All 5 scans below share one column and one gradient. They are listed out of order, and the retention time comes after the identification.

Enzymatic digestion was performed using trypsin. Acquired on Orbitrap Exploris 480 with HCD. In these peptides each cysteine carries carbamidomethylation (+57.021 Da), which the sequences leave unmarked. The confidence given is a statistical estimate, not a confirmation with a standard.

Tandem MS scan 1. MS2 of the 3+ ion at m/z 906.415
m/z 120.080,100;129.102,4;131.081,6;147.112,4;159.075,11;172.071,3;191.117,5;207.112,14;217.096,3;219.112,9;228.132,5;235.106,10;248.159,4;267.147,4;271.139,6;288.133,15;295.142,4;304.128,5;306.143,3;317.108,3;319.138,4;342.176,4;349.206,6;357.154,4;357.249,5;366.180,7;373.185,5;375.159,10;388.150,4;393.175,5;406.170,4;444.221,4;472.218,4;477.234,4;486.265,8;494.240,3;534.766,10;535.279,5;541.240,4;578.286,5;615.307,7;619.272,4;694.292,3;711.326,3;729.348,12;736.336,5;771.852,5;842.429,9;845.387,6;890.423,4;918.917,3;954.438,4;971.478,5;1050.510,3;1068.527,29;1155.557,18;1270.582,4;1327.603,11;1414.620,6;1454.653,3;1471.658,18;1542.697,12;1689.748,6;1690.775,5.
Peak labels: 147.112 (y1 +K), 248.159 (y2 +T), 349.206 (y3 +T), 486.265 (y4 +H), 615.307 (y5 +E), 729.348 (y6 +N), 842.429 (y7 +I), 971.478 (y8 +E), 1068.527 (y9 +P), 534.766 (y9++), 1155.557 (y10 +S), 578.286 (y10++), 1270.582 (y11 +D), 1327.603 (y12 +G), 1471.658 (y14 +GS), 736.336 (y14++), 1542.697 (y15 +A), 771.852 (y15++), 1689.748 (y16 +F), 845.387 (y16++), 918.917 (y17++ +F), 954.438 (y18++ +A), 159.075 (b2 +AS), 306.143 (b3 +F), 393.175 (b4 +S), 129.102 (y1-H2O), 477.234 (y8-H2O++), 1050.510 (y9-H2O), 288.133 (b3-H2O), 131.081 (a2), 172.071 (internal-NG), 191.117 (internal-AF-CO), 207.112 (internal-SF-CO), 217.096 (internal-SF-H2O), 219.112 (internal-AF), 228.132 (internal-IN), 235.106 (internal-SF), 267.147 (internal-FF-CO), 271.139 (internal-NGV), 295.142 (internal-FF), 317.108 (internal-GSGD), 319.138 (internal-FNG), 342.176 (internal-NGVA), 366.180 (internal-AFF), 406.170 (internal-SFNG), 120.080 (imm F)
Proposed sequence: ASFSFNGVAFFAGSGDSPEINEHTTK (99%)
Retention time: 50.1 min

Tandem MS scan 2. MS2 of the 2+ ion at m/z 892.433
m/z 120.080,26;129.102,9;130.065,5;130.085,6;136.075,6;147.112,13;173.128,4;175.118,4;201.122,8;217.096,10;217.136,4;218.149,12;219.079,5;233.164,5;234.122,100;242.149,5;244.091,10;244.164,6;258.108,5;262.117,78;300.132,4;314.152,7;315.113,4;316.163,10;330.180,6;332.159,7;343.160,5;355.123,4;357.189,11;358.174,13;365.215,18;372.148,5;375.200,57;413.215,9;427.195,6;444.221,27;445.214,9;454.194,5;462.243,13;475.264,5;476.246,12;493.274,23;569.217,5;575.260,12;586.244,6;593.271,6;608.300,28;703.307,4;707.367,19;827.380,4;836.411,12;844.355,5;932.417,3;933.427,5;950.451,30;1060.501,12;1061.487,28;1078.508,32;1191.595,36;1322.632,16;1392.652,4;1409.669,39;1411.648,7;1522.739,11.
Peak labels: 147.112 (y1 +K), 218.149 (y2 +A), 365.215 (y3 +F), 493.274 (y4 +Q), 608.300 (y5 +D), 707.367 (y6 +V), 836.411 (y7 +E), 950.451 (y8 +N), 1078.508 (y9 +Q), 1191.595 (y10 +I), 1322.632 (y11 +M), 1409.669 (y12 +S), 1522.739 (y13 +L), 262.117 (b2 +NF), 375.200 (b3 +L), 593.271 (b5 +SM), 129.102 (y1-H2O), 130.085 (y1-NH3), 201.122 (y2-NH3), 475.264 (y4-H2O), 476.246 (y4-NH3), 933.427 (y8-NH3), 1060.501 (y9-H2O), 1061.487 (y9-NH3), 357.189 (b3-H2O), 358.174 (b3-NH3), 444.221 (b4-H2O), 575.260 (b5-H2O), 234.122 (a2), 219.079 (internal-SM), 242.149 (internal-IQ), 244.091 (internal-NE), 314.152 (internal-LSM-H2O), 332.159 (internal-LSM), 343.160 (internal-NEV), 372.148 (internal-QNE), 120.080 (imm F)
Proposed sequence: NFLSMIQNEVDQFAK (99%)
Retention time: 56.6 min

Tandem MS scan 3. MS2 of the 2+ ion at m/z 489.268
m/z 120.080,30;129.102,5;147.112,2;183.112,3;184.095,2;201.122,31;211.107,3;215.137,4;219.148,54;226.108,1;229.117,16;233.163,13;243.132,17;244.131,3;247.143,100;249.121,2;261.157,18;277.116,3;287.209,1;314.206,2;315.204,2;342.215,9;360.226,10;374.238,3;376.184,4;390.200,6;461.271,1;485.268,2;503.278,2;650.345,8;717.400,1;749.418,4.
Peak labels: 147.112 (y1 +K), 261.157 (y2 +N), 374.238 (y3 +L), 503.278 (y4 +E), 650.345 (y5 +F), 749.418 (y6 +V), 229.117 (b2 +DL), 129.102 (y1-H2O), 244.131 (y2-NH3), 485.268 (y4-H2O), 211.107 (b2-H2O), 201.122 (a2), 360.226 (internal-LVF), 376.184 (internal-VFE), 390.200 (internal-FEL), 120.080 (imm F)
Proposed sequence: DLVFELNK (99%)
Retention time: 41.5 min

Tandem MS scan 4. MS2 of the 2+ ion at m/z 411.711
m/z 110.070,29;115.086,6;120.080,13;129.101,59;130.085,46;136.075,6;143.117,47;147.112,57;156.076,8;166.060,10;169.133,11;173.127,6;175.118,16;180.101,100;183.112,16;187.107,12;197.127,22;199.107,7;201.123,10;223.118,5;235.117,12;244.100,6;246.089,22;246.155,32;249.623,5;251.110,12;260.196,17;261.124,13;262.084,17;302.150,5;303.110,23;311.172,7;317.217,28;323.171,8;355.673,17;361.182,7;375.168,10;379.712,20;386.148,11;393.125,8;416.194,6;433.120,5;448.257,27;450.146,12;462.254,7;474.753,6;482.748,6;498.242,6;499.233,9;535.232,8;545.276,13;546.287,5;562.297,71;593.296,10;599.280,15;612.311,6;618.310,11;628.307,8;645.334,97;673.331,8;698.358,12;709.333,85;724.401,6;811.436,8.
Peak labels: 147.112 (y1 +K), 260.196 (y2 +L), 317.217 (y3 +G), 448.257 (y4 +M), 562.297 (y5 +N), 709.333 (y6 +M[+15.9949]), 261.124 (b2 +IM[+15.9949]), 375.168 (b3 +N), 129.101 (y1-H2O), 130.085 (y1-NH3), 545.276 (y5-NH3), 645.334 (y6-CH4SO), 197.127 (b2-CH4SO), 311.172 (b3-CH4SO), 499.233 (b5-CH4SO), 612.311 (b6-CH4SO), 379.712 (p-CH4SO++), 302.150 (internal-MGL), 303.110 (internal-NMG), 393.125 (internal-M[+15.9949]NM), 416.194 (internal-NMGL), 450.146 (internal-M[+15.9949]NMG)
Proposed sequence: IM[+15.9949]NMGLK (99%)
Retention time: 23.4 min

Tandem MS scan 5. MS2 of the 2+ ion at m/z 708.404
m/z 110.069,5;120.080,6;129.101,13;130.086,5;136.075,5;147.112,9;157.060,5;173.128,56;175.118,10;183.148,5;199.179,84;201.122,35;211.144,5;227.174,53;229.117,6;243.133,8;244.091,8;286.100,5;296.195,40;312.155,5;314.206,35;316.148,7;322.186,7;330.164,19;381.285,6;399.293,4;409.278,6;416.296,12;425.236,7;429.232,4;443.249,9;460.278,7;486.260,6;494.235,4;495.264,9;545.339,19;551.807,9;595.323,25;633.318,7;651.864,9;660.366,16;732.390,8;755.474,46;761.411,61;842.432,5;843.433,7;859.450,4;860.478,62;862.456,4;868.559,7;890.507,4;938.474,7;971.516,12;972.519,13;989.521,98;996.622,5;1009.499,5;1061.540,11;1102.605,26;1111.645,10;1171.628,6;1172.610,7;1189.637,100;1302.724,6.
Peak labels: 147.112 (y1 +K), 416.296 (y3 +LR), 545.339 (y4 +E), 660.366 (y5 +D), 761.411 (y6 +T), 860.478 (y7 +V), 989.521 (y8 +E), 495.264 (y8++), 1102.605 (y9 +I), 551.807 (y9++), 1189.637 (y10 +S), 595.323 (y10++), 1302.724 (y11 +L), 651.864 (y11++), 227.174 (b2 +LL), 314.206 (b3 +S), 129.101 (y1-H2O), 130.086 (y1-NH3), 971.516 (y8-H2O), 486.260 (y8-H2O++), 1171.628 (y10-H2O), 1172.610 (y10-NH3), 296.195 (b3-H2O), 409.278 (b4-H2O), 199.179 (a2), 173.128 (internal-LS-CO), 201.122 (internal-LS), 229.117 (internal-EV), 243.133 (internal-IE), 312.155 (internal-SIE-H2O), 316.148 (internal-VTD), 330.164 (internal-SIE), 429.232 (internal-SIEV), 443.249 (internal-LSIE), 972.519 (y8-H2O 13C)
Proposed sequence: LLSIEVTDELRK (99%)
Retention time: 39.9 min